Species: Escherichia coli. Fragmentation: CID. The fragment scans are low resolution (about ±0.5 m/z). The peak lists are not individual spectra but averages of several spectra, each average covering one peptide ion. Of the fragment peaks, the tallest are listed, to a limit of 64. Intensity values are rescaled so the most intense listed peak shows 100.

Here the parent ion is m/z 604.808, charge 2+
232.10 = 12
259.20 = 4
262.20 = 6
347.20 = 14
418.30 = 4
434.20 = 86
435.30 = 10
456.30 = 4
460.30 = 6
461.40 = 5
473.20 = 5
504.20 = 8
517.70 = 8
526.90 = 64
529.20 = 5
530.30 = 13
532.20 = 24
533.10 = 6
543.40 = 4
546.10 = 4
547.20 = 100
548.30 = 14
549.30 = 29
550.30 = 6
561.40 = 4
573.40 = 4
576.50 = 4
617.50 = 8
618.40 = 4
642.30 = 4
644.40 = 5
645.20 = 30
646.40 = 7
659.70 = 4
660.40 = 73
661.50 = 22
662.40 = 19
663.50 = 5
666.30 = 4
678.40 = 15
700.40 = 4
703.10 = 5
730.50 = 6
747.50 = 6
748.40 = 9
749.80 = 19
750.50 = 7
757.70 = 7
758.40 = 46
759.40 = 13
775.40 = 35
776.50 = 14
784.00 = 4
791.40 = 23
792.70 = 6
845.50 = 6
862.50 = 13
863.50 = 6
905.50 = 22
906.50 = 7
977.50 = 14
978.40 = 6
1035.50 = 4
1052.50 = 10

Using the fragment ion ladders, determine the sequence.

The precursor ion at m/z 604.808 carries charge 2+, so its neutral mass is 1207.601 Da.

y series, C-terminal residue first, counted from water plus a proton (19.018):
y2 232.10: +213.08 = maybe G + R, or N + V; order not shown
y3 347.20: +115.10 = D
y4 434.20: +87.00 = S
y5 547.20: +113.00 = L/I
y6 660.40: +113.20 = L/I
y7 791.40: +131.00 = M
y8 905.50: +114.10 = N
y9 1052.50: +147.00 = F
From the final y ion to the whole peptide (MH+): 156.11 = maybe R, or G + V; order not shown

b ions, from the N-terminus, starting at a proton (1.007):
b ion 418.30: +417.29 = a gap that this step does not resolve
b ion 549.30: +131.00 = M
b ion 662.40: +113.10 = L/I
b ion 775.40: +113.00 = L/I
b ion 862.50: +87.10 = S
b ion 977.50: +115.00 = D
The last b ion falls 213.10 short of MH+ minus water, which corresponds to maybe G + R, or N + V; order not shown

These singly charged ions give only part of the sequence: [156.11]FNMLLSD[213.08]. Read L as L or I.

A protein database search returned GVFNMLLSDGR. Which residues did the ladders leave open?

- GV: calculated 156.090, observed 156.11
- GR: calculated 213.123, observed 213.08
Whole peptide: calculated 1207.602 Da, measured 1207.601.

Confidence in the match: very high
Annotation:
232.10 y2
347.20 y3
434.20 y4
547.20 y5
660.40 y6
791.40 y7
905.50 y8
1052.50 y9
526.90 y9²⁺
576.50 y10²⁺
418.30 b4
549.30 b5
662.40 b6
775.40 b7
862.50 b8
977.50 b9
529.20 y5-H2O
530.30 y5-NH3
642.30 y6-H2O
1035.50 y9-NH3
532.20 b5-NH3
644.40 b6-H2O
758.40 b7-NH3
845.50 b8-NH3
435.30 y4 isotope
533.10 b5-NH3 isotope
548.30 y5 isotope
550.30 b5 isotope
661.50 y6 isotope
663.50 b6 isotope
759.40 b7-NH3 isotope
776.50 b7 isotope
863.50 b8 isotope
906.50 y8 isotope
978.40 b9 isotope